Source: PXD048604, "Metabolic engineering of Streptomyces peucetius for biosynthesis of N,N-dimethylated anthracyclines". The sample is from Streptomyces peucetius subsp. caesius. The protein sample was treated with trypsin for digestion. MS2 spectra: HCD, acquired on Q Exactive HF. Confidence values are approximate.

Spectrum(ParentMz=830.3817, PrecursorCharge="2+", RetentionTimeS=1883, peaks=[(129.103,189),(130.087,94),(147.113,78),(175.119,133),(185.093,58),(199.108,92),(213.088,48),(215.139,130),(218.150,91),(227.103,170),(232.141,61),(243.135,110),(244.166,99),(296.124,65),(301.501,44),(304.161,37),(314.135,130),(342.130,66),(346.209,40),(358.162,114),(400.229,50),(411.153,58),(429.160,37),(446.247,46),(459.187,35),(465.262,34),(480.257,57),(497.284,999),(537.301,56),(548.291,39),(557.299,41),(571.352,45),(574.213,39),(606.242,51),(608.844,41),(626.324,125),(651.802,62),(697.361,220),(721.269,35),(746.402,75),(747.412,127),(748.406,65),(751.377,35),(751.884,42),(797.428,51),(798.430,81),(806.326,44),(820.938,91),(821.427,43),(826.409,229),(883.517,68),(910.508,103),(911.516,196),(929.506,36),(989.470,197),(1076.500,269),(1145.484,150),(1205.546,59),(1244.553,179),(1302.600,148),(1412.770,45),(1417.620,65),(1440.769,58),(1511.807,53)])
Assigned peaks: 175.12 [y1], 232.14 [y2], 400.23 [y4], 497.28 [y5], 626.32 [y6], 697.36 [y7], 826.41 [y8], 989.47 [y9], 1076.50 [y10], 1205.55 [y11], 1302.60 [y12], 651.80 [y12^2], 1417.62 [y13], 243.14 [b2], 358.16 [b3], 480.26 [y5-NH3], 215.14 [a2], 185.09 [internal DP-CO], 199.11 [internal PE-CO], 213.09 [internal DP], 227.10 [internal PE], 296.12 [internal PES-H2O], 314.14 [internal PES], 342.13 [internal EDP], 429.16 [internal DPES], 606.24 [internal PESYE]
Peptide call: LEDPESYEAEPPAGR
How sure: confident, 99%
Also possible: n/a
Mods: none; Monoisotopic mass: 1658.7424 Da; Precursor mass error: +3.9 ppm; Explained intensity: 58%; Bonds covered: 12 of 14; Order not fixed by the main ion series: L1-E2, P12-A13